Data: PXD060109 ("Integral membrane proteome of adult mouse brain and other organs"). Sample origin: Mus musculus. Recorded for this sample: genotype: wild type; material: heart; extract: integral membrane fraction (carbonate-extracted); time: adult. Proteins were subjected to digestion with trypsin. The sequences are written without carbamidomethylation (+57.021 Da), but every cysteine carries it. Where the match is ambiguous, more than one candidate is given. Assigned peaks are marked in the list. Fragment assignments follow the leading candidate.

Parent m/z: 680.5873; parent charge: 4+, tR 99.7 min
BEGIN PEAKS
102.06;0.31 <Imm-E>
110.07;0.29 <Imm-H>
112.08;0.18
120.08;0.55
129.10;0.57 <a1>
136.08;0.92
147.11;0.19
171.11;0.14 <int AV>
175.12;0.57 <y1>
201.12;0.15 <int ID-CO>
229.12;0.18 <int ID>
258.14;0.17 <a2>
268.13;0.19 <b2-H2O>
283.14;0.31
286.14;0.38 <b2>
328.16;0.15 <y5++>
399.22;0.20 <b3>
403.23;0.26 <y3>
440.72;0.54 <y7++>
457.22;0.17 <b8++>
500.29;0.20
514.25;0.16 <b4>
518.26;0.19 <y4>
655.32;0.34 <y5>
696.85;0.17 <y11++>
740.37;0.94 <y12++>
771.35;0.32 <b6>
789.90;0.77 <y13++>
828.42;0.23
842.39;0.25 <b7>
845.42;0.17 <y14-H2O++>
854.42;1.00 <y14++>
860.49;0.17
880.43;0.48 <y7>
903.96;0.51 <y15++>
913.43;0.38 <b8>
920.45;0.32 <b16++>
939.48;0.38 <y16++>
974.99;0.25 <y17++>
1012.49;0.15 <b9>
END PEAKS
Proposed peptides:
- [+27.9949]-KEIDQEAAVEVSQLRDPQHDLDR: 30%
- something else: 70%